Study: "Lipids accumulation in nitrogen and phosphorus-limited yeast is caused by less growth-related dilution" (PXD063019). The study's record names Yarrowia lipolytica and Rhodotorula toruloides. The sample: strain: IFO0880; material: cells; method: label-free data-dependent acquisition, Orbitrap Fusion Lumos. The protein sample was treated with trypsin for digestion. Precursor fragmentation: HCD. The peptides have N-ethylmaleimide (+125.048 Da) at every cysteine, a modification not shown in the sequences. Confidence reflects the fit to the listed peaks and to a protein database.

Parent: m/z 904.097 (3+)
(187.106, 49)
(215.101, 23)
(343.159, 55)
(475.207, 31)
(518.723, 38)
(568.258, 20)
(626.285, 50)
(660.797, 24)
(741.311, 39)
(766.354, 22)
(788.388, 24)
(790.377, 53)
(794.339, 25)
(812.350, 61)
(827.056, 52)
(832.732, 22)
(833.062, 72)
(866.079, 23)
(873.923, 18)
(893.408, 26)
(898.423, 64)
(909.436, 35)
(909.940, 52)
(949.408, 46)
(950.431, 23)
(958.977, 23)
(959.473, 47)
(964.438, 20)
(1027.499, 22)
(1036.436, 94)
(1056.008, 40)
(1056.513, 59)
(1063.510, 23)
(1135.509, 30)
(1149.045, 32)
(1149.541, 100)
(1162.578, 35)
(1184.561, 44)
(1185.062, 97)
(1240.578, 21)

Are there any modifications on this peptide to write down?
No.

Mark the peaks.
626.285 = y6, 741.311 = y7 +D, 812.350 = y8 +A, 949.408 = y9 +H, 475.207 = y9^2, 1036.436 = y10 +S, 518.723 = y10^2, 1135.509 = y11 +V, 568.258 = y11^2, 660.797 = y13^2 +NA, 873.923 = y17^2, 909.436 = y18^2 +A, 958.977 = y19^2 +V, 1027.499 = y20^2 +H, 1056.008 = y21^2 +G, 1149.045 = y23^2 +GE, 1184.561 = y24^2 +A, 832.732 = y25^3 +Q, 215.101 = b2 +DV, 343.159 = b3 +Q, 794.339 = b8, 893.408 = b9 +V, 964.438 = b10 +A, 1063.510 = b11 +V, 1162.578 = b12 +V, 788.388 = b16^2, 1149.541 = b24-H2O^2, 187.106 = a2, 898.423 = parent-NH3^3, 909.940 = y18^2 iso1, 959.473 = y19^2 iso1, 1056.513 = y21^2 iso1, 1185.062 = y24^2 iso1

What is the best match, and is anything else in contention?
DVQAGEGHVAVVLDNAVSHADGSSYGR
Est. probability: 0.99